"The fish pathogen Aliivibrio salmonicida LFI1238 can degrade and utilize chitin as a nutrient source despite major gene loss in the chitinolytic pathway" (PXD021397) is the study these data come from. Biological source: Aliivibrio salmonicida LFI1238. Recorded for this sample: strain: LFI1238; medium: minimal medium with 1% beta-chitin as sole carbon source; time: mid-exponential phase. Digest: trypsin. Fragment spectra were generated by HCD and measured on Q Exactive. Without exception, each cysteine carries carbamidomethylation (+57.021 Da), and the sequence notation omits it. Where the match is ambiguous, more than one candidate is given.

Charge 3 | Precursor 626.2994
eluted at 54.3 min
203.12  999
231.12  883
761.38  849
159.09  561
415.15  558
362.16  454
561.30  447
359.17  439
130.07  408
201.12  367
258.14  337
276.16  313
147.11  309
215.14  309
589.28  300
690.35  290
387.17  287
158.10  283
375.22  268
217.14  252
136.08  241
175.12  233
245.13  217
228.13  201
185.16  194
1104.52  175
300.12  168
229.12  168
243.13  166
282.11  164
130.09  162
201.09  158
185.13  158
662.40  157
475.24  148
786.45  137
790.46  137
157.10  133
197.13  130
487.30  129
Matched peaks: 147.11 y1, 276.16 y2, 375.22 y3, 561.30 y4, 690.35 y5, 761.38 y6, 1104.52 y9, 231.12 b2, 362.16 b3, 475.24 b4, 589.28 b5, 130.09 y1-NH3, 258.14 y2-H2O, 203.12 a2, 185.13 int. IA, 201.09 int. AE, 201.12 int. DI-CO, 217.14 int. ML-CO, 228.13 int. LN, 229.12 int. DI, 245.13 int. ML, 282.11 int. PSD-H2O, 300.12 int. PSD, 359.17 int. MLN, 387.17 int. AEW, 415.15 int. PSDD, 159.09 Imm-W
Matches:
* MVMLNPSDDIAEWVEK 99%
Modifications: none
Molecular formula: C82H129N19O27S2
Monoisotopic mass: 1875.8747 Da
Matched intensity: 78%
Neutral mass: 1875.876 Da